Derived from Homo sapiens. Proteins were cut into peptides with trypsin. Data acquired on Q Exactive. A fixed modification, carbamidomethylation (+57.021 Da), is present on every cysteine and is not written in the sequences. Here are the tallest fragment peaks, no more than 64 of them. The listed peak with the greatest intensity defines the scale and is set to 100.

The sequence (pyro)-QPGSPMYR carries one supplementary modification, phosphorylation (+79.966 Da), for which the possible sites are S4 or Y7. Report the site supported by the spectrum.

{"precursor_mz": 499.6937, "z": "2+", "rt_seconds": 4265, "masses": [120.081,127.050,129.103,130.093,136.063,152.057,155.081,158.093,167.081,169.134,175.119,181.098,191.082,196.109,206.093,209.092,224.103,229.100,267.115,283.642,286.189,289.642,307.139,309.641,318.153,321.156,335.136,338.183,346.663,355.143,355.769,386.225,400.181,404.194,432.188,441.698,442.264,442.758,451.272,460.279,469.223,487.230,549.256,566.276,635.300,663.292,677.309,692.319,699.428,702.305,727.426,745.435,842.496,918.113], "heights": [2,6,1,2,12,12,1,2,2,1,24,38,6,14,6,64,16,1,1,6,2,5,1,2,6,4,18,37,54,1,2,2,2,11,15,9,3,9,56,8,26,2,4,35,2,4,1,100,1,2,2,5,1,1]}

Modification at S4 explains y2 at 338.183, y3 at 469.223 and y4 at 566.276; modification at Y7 does not. So it is S4: (pyro)-QPGS(ph)PMYR.

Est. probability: 0.99
Peak assignments: 175.119 y1, 338.183 y2, 469.223 y3, 566.276 y4, 283.642 y4 2+, 209.092 b2, 158.093 y1-NH3, 321.156 y2-NH3, 635.300 y5-H3PO4, 318.153 y5-H3PO4 2+, 692.319 y6-H3PO4, 346.663 y6-H3PO4 2+, 191.082 b2-H2O, 335.136 b4-H3PO4, 432.188 b5-H3PO4, 181.098 a2, 155.081 internal-PG, 229.100 internal-PM